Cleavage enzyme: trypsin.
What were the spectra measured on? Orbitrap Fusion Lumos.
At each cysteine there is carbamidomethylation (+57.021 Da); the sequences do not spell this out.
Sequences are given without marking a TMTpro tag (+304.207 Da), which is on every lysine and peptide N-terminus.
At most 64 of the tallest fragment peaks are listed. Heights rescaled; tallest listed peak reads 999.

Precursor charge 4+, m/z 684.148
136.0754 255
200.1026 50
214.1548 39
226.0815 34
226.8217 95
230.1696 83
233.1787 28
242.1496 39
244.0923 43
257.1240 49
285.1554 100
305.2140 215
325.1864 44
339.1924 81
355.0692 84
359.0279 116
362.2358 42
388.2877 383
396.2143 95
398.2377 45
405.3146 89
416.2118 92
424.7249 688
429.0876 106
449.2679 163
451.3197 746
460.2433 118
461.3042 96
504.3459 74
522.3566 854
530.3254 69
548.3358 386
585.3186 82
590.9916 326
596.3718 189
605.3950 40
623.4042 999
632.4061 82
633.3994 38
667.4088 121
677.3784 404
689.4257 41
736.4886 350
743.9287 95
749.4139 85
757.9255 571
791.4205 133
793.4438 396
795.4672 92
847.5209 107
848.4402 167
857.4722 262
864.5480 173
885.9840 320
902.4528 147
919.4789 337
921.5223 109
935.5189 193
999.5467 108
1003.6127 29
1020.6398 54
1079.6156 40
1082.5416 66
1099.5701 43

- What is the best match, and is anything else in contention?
  1. GSVENGAYKAQGVQLTAK [0.99]

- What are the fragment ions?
  451.3197 is y1, 522.3566 is y2, 623.4042 is y3, 736.4886 is y4, 864.5480 is y5, 1020.6398 is y7, 362.2358 is b1, 449.2679 is b2, 548.3358 is b3, 677.3784 is b4, 791.4205 is b5, 848.4402 is b6, 919.4789 is b7, 1082.5416 is b8, 757.9255 is b9 2+, 793.4438 is b10 2+, 857.4722 is b11 2+, 885.9840 is b12 2+, 935.5189 is b13 2+, 999.5467 is b14 2+, 504.3459 is y2-H2O, 605.3950 is y3-H2O, 847.5209 is y5-NH3, 1003.6127 is y7-NH3, 530.3254 is b3-H2O, 902.4528 is b7-NH3, 749.4139 is b9-NH3 2+, 200.1026 is int AQ, 214.1548 is int QL-CO, 226.0815 is int EN-H2O, 242.1496 is int QL, 244.0923 is int EN, 257.1240 is int AQG, 285.1554 is int QGV, 398.2377 is int GVQL, 596.3718 is int YK, 632.4061 is int KAQ, 667.4088 is int AYK, 689.4257 is int KAQG, 795.4672 is int YKAQ, 136.0754 is imm(Y), 305.2140 is intact tag